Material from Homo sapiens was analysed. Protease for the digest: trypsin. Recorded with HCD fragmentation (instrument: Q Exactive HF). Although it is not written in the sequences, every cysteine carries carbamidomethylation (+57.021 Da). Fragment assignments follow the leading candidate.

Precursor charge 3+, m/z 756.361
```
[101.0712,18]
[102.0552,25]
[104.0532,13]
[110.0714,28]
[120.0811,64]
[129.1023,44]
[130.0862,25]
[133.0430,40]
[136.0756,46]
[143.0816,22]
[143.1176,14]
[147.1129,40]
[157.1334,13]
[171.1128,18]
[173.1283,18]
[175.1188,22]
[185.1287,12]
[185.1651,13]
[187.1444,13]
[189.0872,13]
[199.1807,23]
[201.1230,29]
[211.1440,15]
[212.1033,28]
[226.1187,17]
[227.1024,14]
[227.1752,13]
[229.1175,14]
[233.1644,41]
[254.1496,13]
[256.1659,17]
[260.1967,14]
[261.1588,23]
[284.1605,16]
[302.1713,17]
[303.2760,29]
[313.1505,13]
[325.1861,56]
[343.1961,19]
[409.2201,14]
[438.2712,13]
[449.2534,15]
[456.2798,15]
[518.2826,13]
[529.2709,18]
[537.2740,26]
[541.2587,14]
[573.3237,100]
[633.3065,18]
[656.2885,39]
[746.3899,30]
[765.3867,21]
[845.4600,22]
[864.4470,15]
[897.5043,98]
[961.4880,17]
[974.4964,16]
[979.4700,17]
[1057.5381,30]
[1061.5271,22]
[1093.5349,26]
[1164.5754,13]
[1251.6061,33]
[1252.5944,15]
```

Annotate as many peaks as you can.
y1+ = 147.1129 | y2+ = 260.1967 | y4+ = 518.2826 | y5+ = 633.3065 | y6+ = 746.3899 | y7+ = 845.4600 | y8+ = 974.4964 | y9+ = 1061.5271 | b2+ = 189.0872 | b3+ = 302.1713 | y1-H2O+ = 129.1023 | y1-NH3+ = 130.0862 | b3-H2O+ = 284.1605 | immonium E = 102.0552

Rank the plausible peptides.
TSLITEEEDSTSEVLDEELK
Match confidence: very strong
Close rivals: none
Looks chimeric with: AALSLPTNVEDVCPNIPSLEK, 3+, precursor 756.39. Ions: b2+ = 143.0816 | b3+ = 256.1659 | b4+ = 343.1961 | b5+ = 456.2798 | y5+ = 573.3237 | y8+ = 897.5043 | y9+ = 1057.5381